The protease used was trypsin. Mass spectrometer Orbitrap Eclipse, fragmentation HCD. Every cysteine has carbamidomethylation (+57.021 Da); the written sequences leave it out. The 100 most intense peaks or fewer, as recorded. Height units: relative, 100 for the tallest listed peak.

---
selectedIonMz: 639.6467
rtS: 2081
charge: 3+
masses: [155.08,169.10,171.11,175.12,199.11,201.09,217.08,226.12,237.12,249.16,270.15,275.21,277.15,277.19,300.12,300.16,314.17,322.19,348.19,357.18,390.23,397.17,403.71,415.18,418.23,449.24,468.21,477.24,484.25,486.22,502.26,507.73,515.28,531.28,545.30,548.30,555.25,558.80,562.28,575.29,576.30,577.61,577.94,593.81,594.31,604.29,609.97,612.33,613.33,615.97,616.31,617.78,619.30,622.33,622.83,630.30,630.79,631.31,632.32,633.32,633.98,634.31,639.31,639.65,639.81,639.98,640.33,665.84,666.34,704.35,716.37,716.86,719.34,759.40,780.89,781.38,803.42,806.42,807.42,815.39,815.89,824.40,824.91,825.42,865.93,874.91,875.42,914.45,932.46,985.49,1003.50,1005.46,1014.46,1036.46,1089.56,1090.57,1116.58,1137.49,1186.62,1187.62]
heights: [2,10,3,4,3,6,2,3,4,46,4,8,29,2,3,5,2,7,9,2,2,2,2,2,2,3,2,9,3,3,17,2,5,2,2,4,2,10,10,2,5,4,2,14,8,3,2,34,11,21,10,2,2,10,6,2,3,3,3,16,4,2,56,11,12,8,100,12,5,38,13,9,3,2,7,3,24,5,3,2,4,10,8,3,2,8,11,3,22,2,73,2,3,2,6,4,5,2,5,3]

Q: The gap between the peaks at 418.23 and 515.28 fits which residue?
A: With a residue mass of 97.05, proline (P) matches the gap of 97.05.

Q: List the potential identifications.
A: APTSETSGPPSVGHPPPSSK
Est. probability: 99%
Other contenders: none close

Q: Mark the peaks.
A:
- 169.10: b2
- 270.15: b3
- 357.18: b4
- 403.71: y8 2+
- 415.18: internal-PTSE
- 418.23: y4
- 468.21: b5-H2O
- 486.22: b5
- 515.28: y5
- 545.30: y11 2+
- 575.29: internal-PPSVGH
- 593.81: y12 2+
- 594.31: y12 2+ isotope
- 612.33: y6
- 613.33: y6 isotope
- 615.97: y19 3+
- 616.31: y19 3+ isotope
- 622.33: y13 2+
- 633.98: p-NH3 3+
- 639.65: p 3+
- 639.98: p 3+ isotope
- 665.84: y14 2+
- 666.34: y14 2+ isotope
- 716.37: y15 2+
- 716.86: y15 2+ isotope
- 780.89: y16 2+
- 781.38: y16 2+ isotope
- 806.42: y8
- 807.42: y8 isotope
- 815.39: y17-H2O 2+
- 815.89: y17-NH3 2+
- 824.40: y17 2+
- 824.91: y17 2+ isotope
- 825.42: y17 2+ 2nd isotope
- 865.93: y18-H2O 2+
- 874.91: y18 2+
- 875.42: y18 2+ isotope
- 914.45: y19-H2O 2+
- 1089.56: y11
- 1186.62: y12
- 1187.62: y12 isotope
Likely interfering peptide: YLAEVAAGDDKK (2+, m/z 640.33): y2 275.21, b2 277.15, b3 348.19, y3 390.23, b4 477.24, y5 562.28, b5 576.30, y6 633.32, y7 704.35, y8 803.42, y9 932.46, y10 1003.50, y11 1116.58